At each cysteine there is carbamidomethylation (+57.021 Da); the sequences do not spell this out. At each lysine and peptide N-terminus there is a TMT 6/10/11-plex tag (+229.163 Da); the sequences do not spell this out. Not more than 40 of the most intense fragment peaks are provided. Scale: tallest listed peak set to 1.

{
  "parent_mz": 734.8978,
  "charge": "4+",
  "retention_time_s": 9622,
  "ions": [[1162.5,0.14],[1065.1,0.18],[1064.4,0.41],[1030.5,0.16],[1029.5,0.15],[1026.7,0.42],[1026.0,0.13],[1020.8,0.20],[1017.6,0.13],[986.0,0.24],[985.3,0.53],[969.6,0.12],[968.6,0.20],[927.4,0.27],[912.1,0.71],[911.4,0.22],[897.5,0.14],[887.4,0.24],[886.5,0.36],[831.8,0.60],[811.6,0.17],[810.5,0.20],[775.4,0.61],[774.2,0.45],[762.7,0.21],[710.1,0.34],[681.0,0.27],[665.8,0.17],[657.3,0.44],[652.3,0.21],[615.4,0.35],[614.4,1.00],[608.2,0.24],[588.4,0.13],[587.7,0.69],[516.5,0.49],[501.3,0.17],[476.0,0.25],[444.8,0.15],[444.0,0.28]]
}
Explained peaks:
- y3 +FEK, 652.3
- y5 +PH, 886.5
- y5^2, 444.0
- y7^2 +SK, 665.8
- y9^2 +SE, 774.2
- y10^2 +D, 831.8
- y11^2 +C, 911.4
- y11^3, 608.2
- y12^2 +F, 985.3
- y12^3, 657.3
- y13^2 +A, 1020.8
- y13^3, 681.0
- y14^2 +S, 1064.4
- y14^3, 710.1
- y16^2 +PV, 1162.5
- y16^3, 775.4
- b3 +LSA, 501.3
- b4 +I, 614.4
- b6 +PV, 810.5
- b7 +S, 897.5
- b8 +A, 968.6
- b15^2, 1026.0
- b17^3 +PH, 762.7
- b4 iso1, 615.4
- y5 iso1, 887.4
- b8 iso1, 969.6
Ranking:
- LSAIPVSAFCDSESKPHFEK (prob. 0.99)
Mods: only the fixed ones
Calculated monoisotopic mass: 2935.5722 Da
Share of listed intensity explained: 67%
Backbone bonds with an ion: 11 of 19
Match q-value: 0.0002
Stretches of unproven order: L1-A3, P5-V6, S12-E13, S14-K15, P16-H17, F18-K20

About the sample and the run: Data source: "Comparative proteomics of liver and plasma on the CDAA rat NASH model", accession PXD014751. Sample from Rattus norvegicus. Sample conditions: strain: Han Wistar (RjHan:WI); time: 12 weeks on diet; diet: CDAA and CSAA animals mixed in one TMT plex. Proteolysis: trypsin. Instrument and fragmentation method: Orbitrap Fusion Lumos, CID. Fragment tolerance: 0.5 m/z.